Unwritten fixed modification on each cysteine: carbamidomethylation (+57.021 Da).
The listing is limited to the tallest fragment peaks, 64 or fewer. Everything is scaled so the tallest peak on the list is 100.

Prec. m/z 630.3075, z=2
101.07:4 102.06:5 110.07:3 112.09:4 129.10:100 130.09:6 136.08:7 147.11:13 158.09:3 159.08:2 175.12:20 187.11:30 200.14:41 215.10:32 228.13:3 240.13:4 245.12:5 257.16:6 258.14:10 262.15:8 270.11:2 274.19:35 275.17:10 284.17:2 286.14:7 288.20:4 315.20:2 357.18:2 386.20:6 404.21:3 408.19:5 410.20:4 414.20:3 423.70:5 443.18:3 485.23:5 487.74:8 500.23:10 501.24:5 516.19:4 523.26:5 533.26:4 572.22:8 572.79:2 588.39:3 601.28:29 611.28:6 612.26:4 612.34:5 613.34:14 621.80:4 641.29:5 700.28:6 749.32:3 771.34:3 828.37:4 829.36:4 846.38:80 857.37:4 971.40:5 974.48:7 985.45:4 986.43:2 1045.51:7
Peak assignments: 147.11 (y1 +K); 275.17 (y2 +Q); 404.21 (y3 +E); 533.26 (y4 +E); 846.38 (y7 +PSE); 423.70 (y7²⁺); 974.48 (y8 +K); 487.74 (y8²⁺); 1045.51 (y9 +A); 523.26 (y9²⁺); 572.79 (y10²⁺ +V); 215.10 (b2 +DV); 286.14 (b3 +A); 985.45 (b9); 129.10 (y1-H2O); 130.09 (y1-NH3); 257.16 (y2-H2O); 386.20 (y3-H2O); 828.37 (y7-H2O); 829.36 (y7-NH3); 187.11 (a2); 258.14 (a3); 621.80 (precursor-NH3²⁺); 443.18 (internal PSEE); 516.19 (internal EEEQ); 572.22 (internal PSEEE); 700.28 (internal PSEEEQ); 101.07 (Imm-Q); 102.06 (Imm-E)
Suggested sequence: DVAKPSEEEQK 99%
PTMs: none
Molecular formula: C52H86N14O22
Explained intensity: 60%
Bonds covered: 8 of 10
Source protein: Pre-mRNA-processing factor 17 (CDC40, O60508)
Residues: 204-214
Order not shown by the fragments: P5-E7

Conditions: Species of origin: Homo sapiens. Sample conditions: material: cell line; strain: TYKNUCP. enzyme=trypsin. Fragmentation by HCD.